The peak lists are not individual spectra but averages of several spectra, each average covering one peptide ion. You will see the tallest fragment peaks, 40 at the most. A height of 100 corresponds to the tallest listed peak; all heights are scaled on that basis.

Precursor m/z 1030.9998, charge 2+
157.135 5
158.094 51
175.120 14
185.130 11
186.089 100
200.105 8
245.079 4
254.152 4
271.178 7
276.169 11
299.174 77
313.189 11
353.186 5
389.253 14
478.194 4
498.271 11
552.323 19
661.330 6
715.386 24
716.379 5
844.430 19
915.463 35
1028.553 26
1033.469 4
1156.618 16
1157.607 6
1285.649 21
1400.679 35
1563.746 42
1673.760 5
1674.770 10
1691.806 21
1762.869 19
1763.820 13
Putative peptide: [Carbamidomethyl]-GALAQYDEQLAEYYLTR
Estimated confidence: secure
Modifications: carbamidomethylation on the N-terminus
Molecular formula: C92H137N23O31
Monoisotopic mass: 2059.9851 Da
From protein: Oxygen-insensitive NADPH nitroreductase (nfsA, P17117)
Position in protein: 187-203
Order not shown by the fragments: G1-A2
Fragment ions:
157.135	internal-AL-CO
158.094	a2+
175.120	y1+
185.130	internal-AL
186.089	b2+
200.105	internal-AQ
245.079	internal-DE
271.178	a3+
276.169	y2+
299.174	b3+
313.189	internal-LAQ
389.253	y3+
478.194	internal-AQYD
498.271	b5+
552.323	y4+
661.330	b6+
715.386	y5+
716.379	y5+ 13C
844.430	y6+
915.463	y7+
1028.553	y8+
1033.469	b9+
1156.618	y9+
1157.607	y9+ 13C
1285.649	y10+
1400.679	y11+
1563.746	y12+
1674.770	y13-NH3+
1691.806	y13+
1762.869	y14+

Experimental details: Sample: Escherichia coli. Peptide fragmentation: HCD.